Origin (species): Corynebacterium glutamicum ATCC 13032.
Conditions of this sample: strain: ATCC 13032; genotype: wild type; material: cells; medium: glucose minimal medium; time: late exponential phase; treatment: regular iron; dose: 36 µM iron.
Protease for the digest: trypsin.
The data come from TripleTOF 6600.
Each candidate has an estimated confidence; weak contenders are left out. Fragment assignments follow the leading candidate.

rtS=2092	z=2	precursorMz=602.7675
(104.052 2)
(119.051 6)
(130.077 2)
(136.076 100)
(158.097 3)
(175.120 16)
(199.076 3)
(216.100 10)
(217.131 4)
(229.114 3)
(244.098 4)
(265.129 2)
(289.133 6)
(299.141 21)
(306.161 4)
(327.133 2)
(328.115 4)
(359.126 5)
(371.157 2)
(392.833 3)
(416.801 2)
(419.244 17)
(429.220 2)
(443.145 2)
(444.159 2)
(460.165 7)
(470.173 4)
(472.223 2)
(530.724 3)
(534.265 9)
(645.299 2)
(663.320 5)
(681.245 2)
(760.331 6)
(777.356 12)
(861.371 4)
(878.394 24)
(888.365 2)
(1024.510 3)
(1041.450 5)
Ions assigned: y1 (175.120); y2 (306.161); y3 (419.244); y4 (534.265); y5 (663.320); y6 (777.356); y7 (878.394); y8 (1041.450); b2 (327.133); y2-NH3 (289.133); y5-H2O (645.299); y6-NH3 (760.331); y7-NH3 (861.371); a2 (299.141); int. TN (216.100); int. TNED (460.165); immonium M (104.052); immonium Y (136.076)
Possible sequences:
* YYTNEDIMR (99%)
Modified residues: none
Formula: C52H77N13O18S
Theoretical neutral mass: 1203.5230 Da
Precursor error: -2.1 ppm
Intensity explained: 79%
Bonds covered: 8 of 8
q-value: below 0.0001
Taxon: Corynebacterium glutamicum
Neutral mass: 1203.520 Da